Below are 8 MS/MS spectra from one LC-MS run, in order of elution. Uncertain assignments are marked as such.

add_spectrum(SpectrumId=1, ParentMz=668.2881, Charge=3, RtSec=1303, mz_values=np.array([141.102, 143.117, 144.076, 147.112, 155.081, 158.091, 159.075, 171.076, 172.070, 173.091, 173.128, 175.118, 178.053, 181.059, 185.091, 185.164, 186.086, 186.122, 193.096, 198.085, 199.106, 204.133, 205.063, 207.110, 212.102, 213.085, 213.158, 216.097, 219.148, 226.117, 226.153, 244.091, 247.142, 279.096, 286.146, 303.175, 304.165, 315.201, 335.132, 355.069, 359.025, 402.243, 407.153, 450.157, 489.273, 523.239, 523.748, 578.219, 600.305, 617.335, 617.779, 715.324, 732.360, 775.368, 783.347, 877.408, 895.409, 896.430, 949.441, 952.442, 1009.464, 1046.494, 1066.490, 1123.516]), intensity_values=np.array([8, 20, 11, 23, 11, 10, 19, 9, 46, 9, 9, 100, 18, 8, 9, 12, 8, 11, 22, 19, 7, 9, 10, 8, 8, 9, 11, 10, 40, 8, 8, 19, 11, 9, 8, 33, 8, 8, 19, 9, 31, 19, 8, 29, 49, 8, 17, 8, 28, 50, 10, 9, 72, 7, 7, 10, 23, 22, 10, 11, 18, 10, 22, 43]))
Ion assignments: 144.076 [a_2], 158.091 [y_1-NH3], 172.070 [b_2], 175.118 [y_1], 186.086 [QG internal], 198.085 [QS-H2O internal], 216.097 [QS internal], 244.091 [DQ internal], 279.096 [YD internal], 286.146 [y_2-NH3], 303.175 [y_2], 335.132 [b_3], 402.243 [y_3], 407.153 [YDQ internal], 450.157 [b_4], 489.273 [y_4], 578.219 [b_5], 600.305 [y_5-NH3], 617.335 [y_5], 617.779 [y_12-NH3++], 715.324 [y_6-NH3], 732.360 [y_6], 877.408 [y_7-H2O], 952.442 [y_8], 1009.464 [y_9], 1066.490 [y_10], 1123.516 [y_11]
Sequence: [+57.0215]-GGYDQSSQGGGGYDQSVQR (likely)

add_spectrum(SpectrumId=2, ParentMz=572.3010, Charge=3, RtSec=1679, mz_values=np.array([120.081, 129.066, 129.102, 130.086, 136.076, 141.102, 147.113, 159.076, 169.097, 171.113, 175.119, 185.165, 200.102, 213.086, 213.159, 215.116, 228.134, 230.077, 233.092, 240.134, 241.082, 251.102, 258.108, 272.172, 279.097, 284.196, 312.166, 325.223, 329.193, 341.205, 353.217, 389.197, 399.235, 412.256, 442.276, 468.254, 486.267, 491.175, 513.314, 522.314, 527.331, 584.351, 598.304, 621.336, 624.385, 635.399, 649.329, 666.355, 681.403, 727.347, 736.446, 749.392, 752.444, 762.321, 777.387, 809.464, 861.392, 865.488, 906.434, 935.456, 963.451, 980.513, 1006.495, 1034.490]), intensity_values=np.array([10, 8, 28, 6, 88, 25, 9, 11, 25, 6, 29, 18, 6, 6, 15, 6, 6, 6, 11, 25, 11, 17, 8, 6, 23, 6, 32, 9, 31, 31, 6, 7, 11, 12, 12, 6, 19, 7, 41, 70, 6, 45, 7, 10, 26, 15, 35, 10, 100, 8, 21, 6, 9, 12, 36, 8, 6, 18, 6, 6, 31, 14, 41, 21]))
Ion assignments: none made
Sequence: unidentified

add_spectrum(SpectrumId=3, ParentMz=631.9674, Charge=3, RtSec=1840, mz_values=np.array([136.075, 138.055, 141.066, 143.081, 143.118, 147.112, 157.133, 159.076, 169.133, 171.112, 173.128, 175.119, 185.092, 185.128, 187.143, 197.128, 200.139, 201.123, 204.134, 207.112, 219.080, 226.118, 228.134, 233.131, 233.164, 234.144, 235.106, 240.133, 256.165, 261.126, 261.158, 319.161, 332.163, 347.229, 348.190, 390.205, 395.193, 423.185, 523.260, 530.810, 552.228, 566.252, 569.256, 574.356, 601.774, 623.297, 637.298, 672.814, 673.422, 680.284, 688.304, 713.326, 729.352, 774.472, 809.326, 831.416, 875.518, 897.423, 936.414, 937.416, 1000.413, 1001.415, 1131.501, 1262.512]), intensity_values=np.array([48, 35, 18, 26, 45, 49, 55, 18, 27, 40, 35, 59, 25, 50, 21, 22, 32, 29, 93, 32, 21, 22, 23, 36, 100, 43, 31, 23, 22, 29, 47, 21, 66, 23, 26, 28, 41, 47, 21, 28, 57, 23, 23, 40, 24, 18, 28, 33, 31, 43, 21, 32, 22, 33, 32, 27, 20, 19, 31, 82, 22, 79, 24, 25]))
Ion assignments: 143.118 [a_2], 171.112 [b_2], 175.119 [y_1], 240.133 [b_3-H2O], 390.205 [y_4], 688.304 [y_13++], 713.326 [y_7], 897.423 [y_17++], 1001.415 [y_9], 1262.512 [y_12]
Sequence: VASFLISSSC[+57.0215]QGHEGASR at M+1 (probable)

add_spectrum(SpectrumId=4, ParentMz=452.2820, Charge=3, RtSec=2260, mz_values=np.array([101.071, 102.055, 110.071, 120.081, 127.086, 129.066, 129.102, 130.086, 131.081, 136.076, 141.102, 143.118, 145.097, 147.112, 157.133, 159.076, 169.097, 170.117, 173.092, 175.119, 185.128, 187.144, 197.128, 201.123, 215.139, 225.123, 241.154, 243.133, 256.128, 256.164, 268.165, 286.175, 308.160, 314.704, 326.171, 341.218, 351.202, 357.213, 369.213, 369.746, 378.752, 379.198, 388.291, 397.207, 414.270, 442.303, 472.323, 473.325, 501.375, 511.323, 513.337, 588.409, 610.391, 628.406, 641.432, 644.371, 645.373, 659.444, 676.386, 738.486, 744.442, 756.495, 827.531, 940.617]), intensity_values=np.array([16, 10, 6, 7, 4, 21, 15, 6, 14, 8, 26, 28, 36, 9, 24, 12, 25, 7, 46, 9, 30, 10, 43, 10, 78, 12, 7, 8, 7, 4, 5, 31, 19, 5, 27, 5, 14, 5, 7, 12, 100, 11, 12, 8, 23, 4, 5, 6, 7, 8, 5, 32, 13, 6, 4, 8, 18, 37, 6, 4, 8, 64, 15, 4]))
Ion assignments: 102.055 [a_1], 129.102 [y_1-H2O], 130.086 [y_1-NH3], 131.081 [AS-CO internal], 141.102 [AP-CO internal], 145.097 [TA-CO internal], 147.112 [y_1], 157.133 [AL-CO internal], 159.076 [AS internal], 169.097 [AP internal], 173.092 [TA internal], 185.128 [AL internal], 201.123 [SI internal], 215.139 [a_2], 225.123 [b_2-H2O], 243.133 [b_2], 256.128 [PAS internal], 256.164 [ALA internal], 268.165 [ITA-H2O internal], 286.175 [ITA internal], 326.171 [b_3-H2O], 357.213 [TALA internal], 369.213 [PASI internal], 369.746 [y_7-H2O++], 378.752 [y_7++], 388.291 [y_3], 397.207 [b_4-H2O], 414.270 [y_8++], 442.303 [SIK[+14.0157]V internal], 501.375 [y_4], 511.323 [PASIK[+14.0157] internal], 588.409 [y_5], 610.391 [PASIK[+14.0157]V internal], 641.432 [y_6-H2O], 659.444 [y_6], 738.486 [y_7-H2O], 756.495 [y_7], 827.531 [y_8], 940.617 [y_9]
Sequence: EITALAPASIK[+14.0157]VK (probable)

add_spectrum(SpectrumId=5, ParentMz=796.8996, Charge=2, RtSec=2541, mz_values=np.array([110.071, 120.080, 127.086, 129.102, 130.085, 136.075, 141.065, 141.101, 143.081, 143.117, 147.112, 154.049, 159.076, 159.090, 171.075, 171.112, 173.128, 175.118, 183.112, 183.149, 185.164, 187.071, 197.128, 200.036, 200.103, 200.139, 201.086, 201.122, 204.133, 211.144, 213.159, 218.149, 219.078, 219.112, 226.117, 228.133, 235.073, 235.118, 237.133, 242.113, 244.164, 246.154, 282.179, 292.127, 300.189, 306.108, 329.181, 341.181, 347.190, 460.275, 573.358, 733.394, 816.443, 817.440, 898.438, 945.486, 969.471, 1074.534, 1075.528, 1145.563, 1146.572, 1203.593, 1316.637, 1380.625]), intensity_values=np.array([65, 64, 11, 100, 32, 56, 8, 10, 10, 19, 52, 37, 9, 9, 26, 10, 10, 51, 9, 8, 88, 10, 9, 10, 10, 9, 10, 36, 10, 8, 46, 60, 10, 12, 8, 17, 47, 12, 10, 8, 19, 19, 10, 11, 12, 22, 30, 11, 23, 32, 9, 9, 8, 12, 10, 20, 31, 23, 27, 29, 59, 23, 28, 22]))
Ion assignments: 129.102 [y_1-H2O], 130.085 [y_1-NH3], 147.112 [y_1], 185.164 [a_2], 200.139 [y_2-H2O], 201.122 [y_2-NH3], 213.159 [b_2], 218.149 [y_2], 282.179 [b_3-H2O], 300.189 [b_3], 306.108 [SM[+15.9949]A internal], 329.181 [y_3-H2O], 347.190 [y_3], 460.275 [y_4], 573.358 [y_5], 816.443 [y_7], 817.440 [y_7 13C], 945.486 [y_8], 1074.534 [y_9], 1075.528 [y_9 13C], 1145.563 [y_10], 1146.572 [y_10 13C]
Sequence: VLSM[+15.9949]AEEDQILEAK at M+1 (confident)

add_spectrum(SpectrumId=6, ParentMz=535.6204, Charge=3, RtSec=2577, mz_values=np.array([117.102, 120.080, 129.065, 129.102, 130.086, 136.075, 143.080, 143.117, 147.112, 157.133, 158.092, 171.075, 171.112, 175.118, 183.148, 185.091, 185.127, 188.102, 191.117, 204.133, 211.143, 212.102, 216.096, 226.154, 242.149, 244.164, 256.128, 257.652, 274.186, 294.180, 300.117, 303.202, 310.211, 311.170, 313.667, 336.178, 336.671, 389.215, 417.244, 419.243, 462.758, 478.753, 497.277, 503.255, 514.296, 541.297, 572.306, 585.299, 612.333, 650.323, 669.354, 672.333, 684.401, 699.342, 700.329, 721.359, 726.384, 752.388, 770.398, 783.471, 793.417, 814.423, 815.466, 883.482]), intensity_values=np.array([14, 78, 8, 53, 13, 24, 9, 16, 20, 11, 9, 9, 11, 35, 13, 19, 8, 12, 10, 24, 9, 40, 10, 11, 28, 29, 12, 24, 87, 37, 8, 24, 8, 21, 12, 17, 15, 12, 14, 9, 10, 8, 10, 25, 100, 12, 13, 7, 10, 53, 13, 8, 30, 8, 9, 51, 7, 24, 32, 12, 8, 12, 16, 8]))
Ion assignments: 120.080 [immonium F], 158.092 [y_1-NH3], 175.118 [y_1], 226.154 [b_2], 242.149 [IAG internal], 274.186 [y_2], 300.117 [PSD internal], 389.215 [y_3], 503.255 [y_4], 541.297 [b_5], 612.333 [b_6], 650.323 [y_5], 669.354 [b_7], 721.359 [y_6], 752.388 [b_8-H2O], 770.398 [b_8], 883.482 [b_9]
Sequence: KPSDIAGTLAFNDVR at M+1 (confident)

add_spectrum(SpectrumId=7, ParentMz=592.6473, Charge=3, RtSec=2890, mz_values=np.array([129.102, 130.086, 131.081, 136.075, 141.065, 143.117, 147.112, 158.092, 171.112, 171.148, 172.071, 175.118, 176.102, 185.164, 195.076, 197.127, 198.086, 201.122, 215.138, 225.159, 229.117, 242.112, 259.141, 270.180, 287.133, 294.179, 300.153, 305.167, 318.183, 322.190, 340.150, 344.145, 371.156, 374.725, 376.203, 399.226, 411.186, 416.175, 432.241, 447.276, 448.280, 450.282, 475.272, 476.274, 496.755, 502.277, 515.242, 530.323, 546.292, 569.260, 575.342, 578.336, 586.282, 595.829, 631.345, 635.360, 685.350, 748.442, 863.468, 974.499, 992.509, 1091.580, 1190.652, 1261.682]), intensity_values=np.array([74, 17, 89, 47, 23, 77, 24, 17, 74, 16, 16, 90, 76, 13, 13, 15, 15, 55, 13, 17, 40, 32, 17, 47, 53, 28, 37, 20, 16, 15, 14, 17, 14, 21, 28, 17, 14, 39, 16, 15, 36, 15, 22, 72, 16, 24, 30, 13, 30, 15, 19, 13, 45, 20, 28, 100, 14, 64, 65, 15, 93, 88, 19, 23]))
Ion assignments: 131.081 [a_1], 143.117 [VA-CO internal], 158.092 [y_1-NH3], 171.112 [VA internal], 175.118 [y_1], 201.122 [EV-CO internal], 229.117 [EV internal], 259.141 [a_2], 270.180 [VAV internal], 287.133 [b_2], 300.153 [EVA internal], 318.183 [y_5++], 344.145 [VED internal], 374.725 [y_6++], 416.175 [b_3], 432.241 [y_7++], 450.282 [y_3], 496.755 [y_8++], 515.242 [b_4], 546.292 [y_9++], 569.260 [b_5-NH3], 578.336 [y_4], 586.282 [b_5], 595.829 [y_10++], 631.345 [y_11++], 635.360 [y_5], 685.350 [b_6], 748.442 [y_6], 863.468 [y_7], 974.499 [y_8-H2O], 992.509 [y_8], 1091.580 [y_9], 1190.652 [y_10], 1261.682 [y_11]
Sequence: [+57.0215]-TQEVAVVEDLGQFKR (likely)

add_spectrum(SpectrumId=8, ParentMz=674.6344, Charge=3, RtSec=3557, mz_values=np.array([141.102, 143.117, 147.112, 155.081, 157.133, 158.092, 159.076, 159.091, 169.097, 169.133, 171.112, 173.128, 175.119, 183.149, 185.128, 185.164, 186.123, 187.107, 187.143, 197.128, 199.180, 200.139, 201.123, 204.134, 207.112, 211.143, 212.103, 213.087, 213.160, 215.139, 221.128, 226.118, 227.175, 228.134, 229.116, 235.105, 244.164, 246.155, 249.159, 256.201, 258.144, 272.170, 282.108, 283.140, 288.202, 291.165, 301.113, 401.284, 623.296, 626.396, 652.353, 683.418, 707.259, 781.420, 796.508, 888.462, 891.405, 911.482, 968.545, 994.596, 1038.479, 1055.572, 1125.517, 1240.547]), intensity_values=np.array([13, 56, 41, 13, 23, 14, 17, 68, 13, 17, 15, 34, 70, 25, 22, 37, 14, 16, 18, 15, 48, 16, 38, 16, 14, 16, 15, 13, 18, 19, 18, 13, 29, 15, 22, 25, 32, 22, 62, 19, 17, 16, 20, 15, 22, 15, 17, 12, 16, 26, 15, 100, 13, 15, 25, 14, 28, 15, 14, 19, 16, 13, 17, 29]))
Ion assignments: 158.092 [y_1-NH3], 159.091 [immonium W], 175.119 [y_1], 246.155 [y_2], 249.159 [a_2], 891.405 [y_7], 1038.479 [y_8], 1125.517 [y_9], 1240.547 [y_10]
Sequence: YIDFGWDSFSD[+57.0215]EEKAR (unlikely); or YIDFGWDSFSDE[+57.0215]EKAR (unlikely); or YIDFGWDSFSDEE[+57.0215]KAR (unlikely)
Too few site-determining ions to place the modification firmly.

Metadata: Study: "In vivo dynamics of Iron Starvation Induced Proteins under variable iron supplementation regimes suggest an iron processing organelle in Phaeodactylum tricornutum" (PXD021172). The sample comes from Phaeodactylum tricornutum. The sample: material: cells. Protease: trypsin. The experiment used Q Exactive Plus as its mass spectrometer.